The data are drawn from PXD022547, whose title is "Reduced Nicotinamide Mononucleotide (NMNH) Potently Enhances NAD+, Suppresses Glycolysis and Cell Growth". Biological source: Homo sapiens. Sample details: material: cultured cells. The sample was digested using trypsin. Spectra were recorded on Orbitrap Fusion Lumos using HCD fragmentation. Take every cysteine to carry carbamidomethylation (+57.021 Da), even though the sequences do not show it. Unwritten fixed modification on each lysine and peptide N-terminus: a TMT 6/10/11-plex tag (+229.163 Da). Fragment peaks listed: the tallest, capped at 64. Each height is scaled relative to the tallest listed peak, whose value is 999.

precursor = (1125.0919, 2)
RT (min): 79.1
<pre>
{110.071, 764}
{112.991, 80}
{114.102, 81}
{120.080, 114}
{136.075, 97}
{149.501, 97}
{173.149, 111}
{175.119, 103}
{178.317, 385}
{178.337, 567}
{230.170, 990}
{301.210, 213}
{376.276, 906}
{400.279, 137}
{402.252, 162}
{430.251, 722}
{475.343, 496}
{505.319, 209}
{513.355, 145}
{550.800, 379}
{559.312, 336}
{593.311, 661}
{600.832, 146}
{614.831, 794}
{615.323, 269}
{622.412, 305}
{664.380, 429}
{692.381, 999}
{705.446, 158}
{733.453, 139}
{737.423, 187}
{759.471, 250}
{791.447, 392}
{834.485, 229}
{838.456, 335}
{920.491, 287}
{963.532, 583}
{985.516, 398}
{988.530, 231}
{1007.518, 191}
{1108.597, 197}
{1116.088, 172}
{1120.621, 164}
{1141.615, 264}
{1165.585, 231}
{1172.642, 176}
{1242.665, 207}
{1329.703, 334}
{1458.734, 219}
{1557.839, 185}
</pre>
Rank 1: AEYVVESTGVFTTMEK, probability 99%
Elemental formula: C95[13C]8H163N19[15N]2O32S; Cleavages seen: 13 of 15; Protein's organism: Homo sapiens; Precursor neutral mass: 2248.169 Da; Peptide ends: one end was not made by the enzyme; Order not shown by the fragments: T12-M14
Peak annotations:
120.080,Imm-F
136.075,Imm-Y
230.170,whole tag
301.210,b1
376.276,y1
402.252,a2
430.251,b2
505.319,y2
593.311,b3
692.381,b4
791.447,b5
838.456,y5
920.491,b6
985.516,y6
1007.518,b7
1116.088,precursor-18^2
1141.615,y8
1165.585,b9
1242.665,y9
1329.703,y10
1458.734,y11